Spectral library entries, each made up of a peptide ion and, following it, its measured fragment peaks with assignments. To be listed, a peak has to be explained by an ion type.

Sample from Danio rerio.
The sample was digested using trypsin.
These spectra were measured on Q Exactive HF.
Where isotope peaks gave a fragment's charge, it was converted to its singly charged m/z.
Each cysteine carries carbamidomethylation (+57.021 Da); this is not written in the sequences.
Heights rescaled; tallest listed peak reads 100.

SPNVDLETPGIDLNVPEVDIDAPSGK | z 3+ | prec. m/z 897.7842
1127.559: 100 [y11]
856.403: 14 [b8]
388.219: 11 [y4]
610.320: 11 [int. PGIDLN]
383.194: 11 [int. PGID]
901.462: 10 [y9]
802.391: 9 [y8]
755.356: 8 [b7]
459.259: 8 [y5]
669.310: 7 [int. PEVDID]
838.393: 7 [b8-H2O]
227.103: 7 [int. PE]
398.203: 5 [b4]
1147.565: 4 [y22 2+]
1030.512: 4 [y10]
687.370: 4 [y7]
1123.566: 4 [b11]
1105.560: 4 [b11-H2O]
201.124: 4 [int. DL-CO]
343.162: 3 [int. DLN]
229.119: 3 [int. DL]
1340.664: 3 [y13]
1564.793: 3 [b15]
441.199: 3 [int. PEVD]
1010.469: 3 [b10]
326.169: 3 [int. VPE]
370.211: 3 [y4-H2O]
186.125: 3 [y2-H2O]
1465.708: 3 [b14]
626.315: 2 [b6]
199.108: 2 [int. TP]
228.135: 2 [int. LN]
513.233: 2 [b5]
299.136: 2 [b3]
214.119: 2 [int. NV]
784.395: 2 [y8-H2O]
How sure: 0.99